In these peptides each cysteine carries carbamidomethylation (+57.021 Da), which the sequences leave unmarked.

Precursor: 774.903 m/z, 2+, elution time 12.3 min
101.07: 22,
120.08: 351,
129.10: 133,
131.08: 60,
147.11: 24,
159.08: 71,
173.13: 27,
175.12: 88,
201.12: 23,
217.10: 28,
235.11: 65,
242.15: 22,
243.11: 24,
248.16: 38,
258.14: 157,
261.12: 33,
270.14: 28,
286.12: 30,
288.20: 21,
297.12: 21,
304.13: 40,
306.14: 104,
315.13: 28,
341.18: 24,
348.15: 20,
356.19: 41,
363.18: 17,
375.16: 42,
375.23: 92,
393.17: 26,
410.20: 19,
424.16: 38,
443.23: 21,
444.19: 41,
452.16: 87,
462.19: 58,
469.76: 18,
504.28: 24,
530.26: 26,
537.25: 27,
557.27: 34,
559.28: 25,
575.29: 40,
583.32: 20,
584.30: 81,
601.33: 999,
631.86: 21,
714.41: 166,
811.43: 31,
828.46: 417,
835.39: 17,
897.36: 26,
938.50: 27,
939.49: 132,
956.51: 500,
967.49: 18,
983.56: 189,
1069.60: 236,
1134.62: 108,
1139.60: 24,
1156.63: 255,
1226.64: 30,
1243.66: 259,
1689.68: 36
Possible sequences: {"SAFSSLQNIPESLR": "near certain, 99%"}
Calculated mass: 1547.7944 Da
Bond coverage: 12 of 13
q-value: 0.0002
Neutral mass: 1547.791 Da
Ion assignments: 175.12 [y1]; 288.20 [y2]; 375.23 [y3]; 504.28 [y4]; 601.33 [y5]; 714.41 [y6]; 828.46 [y7]; 956.51 [y8]; 1069.60 [y9]; 1156.63 [y10]; 1243.66 [y11]; 159.08 [b2]; 306.14 [b3]; 393.17 [b4]; 835.39 [b8]; 583.32 [y5-H2O]; 584.30 [y5-NH3]; 811.43 [y7-NH3]; 938.50 [y8-H2O]; 939.49 [y8-NH3]; 469.76 [y8-H2O++]; 1139.60 [y10-NH3]; 1226.64 [y11-NH3]; 375.16 [b4-H2O]; 462.19 [b5-H2O]; 575.29 [b6-H2O]; 131.08 [a2]; 173.13 [int SL-CO]; 201.12 [int SL]; 217.10 [int FS-H2O]; 235.11 [int FS]; 242.15 [int LQ]; 243.11 [int QN]; 356.19 [int LQN]; 443.23 [int SLQN]; 101.07 [Imm-Q]; 120.08 [Imm-F]

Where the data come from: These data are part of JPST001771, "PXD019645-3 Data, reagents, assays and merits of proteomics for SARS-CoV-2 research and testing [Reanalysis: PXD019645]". Digestion: trypsin. Mass spectrometer: Orbitrap Fusion Lumos.